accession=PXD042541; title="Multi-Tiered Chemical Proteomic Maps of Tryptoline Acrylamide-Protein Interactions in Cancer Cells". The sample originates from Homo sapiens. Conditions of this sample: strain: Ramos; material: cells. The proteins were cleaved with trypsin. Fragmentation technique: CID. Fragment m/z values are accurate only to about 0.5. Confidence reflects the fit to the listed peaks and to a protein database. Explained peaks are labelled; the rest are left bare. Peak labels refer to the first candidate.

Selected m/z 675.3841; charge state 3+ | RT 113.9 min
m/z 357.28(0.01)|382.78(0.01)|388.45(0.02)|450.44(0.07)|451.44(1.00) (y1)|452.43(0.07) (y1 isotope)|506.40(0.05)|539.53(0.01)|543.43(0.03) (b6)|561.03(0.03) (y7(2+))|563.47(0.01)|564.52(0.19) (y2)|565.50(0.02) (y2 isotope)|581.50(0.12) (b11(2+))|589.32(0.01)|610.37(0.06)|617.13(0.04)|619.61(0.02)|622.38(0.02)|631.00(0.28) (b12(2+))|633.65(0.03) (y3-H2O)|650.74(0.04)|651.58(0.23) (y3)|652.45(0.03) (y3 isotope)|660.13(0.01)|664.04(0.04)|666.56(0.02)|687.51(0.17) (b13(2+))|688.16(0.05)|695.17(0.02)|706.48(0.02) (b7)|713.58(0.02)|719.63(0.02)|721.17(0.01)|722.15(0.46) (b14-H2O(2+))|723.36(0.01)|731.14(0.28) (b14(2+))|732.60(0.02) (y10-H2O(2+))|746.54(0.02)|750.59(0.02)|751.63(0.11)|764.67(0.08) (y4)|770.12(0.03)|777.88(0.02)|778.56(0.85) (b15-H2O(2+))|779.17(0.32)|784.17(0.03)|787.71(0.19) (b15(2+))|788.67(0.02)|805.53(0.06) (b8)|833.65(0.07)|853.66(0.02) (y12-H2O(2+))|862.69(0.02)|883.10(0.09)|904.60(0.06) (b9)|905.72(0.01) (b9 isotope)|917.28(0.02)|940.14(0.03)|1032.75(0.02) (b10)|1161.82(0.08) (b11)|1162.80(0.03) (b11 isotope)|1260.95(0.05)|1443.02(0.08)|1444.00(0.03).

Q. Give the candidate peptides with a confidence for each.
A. SGGVNQYVVQEVLSIK(+304.21) 0.99

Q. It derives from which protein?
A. Condensin complex subunit 1 (NCAPD2, Q15021), residues 20 to 35.

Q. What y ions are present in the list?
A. y1, y2, y3, y4 and y7.

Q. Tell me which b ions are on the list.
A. b6, b7, b8, b9, b10, b11, b12, b13, b14 and b15.